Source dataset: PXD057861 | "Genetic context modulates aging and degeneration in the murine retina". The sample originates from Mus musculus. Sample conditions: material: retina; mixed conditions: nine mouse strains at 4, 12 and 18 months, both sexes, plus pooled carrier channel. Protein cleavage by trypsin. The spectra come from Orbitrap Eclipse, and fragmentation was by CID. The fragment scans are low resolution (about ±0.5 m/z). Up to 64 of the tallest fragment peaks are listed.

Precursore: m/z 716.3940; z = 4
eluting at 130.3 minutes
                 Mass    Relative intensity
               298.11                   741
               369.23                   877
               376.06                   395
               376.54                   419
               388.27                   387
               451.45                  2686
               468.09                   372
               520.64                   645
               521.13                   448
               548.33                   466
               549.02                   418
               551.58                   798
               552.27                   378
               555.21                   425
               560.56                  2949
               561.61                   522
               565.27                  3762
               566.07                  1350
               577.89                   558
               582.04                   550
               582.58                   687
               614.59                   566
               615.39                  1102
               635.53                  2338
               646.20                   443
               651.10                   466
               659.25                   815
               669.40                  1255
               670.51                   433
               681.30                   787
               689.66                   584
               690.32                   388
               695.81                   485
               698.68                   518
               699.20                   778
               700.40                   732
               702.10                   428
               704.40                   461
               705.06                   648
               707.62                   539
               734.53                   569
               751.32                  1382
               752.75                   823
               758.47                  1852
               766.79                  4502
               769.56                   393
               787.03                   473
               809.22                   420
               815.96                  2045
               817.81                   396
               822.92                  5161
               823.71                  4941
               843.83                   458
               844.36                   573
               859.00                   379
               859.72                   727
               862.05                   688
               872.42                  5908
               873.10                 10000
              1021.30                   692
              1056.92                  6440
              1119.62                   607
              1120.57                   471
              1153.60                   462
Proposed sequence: (tmtpro)-EHLIDELDYVLVPAEAWNK(tmtpro)
Confidence: near certain
Mods: a TMTpro tag on the N-terminus and a TMTpro tag on K19 | Elemental formula: C120[13C]14H206N26[15N]4O38 | Precursor error: +0.3 ppm | Cleavages seen: 8 of 18 | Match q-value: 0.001 | Protein's organism: Mus musculus | Residues the ladder does not order: E1-D8, Y9-V10, P13-E15
Peak labels:
451.45,y1
548.33,y2-NH3
560.56,y7++
565.27,y2
635.53,b8++
751.32,y3
766.79,b10++
822.92,b11++
872.42,b12++
1021.30,b15++
1056.92,b16++
1119.62,y7
1120.57,y7 M+1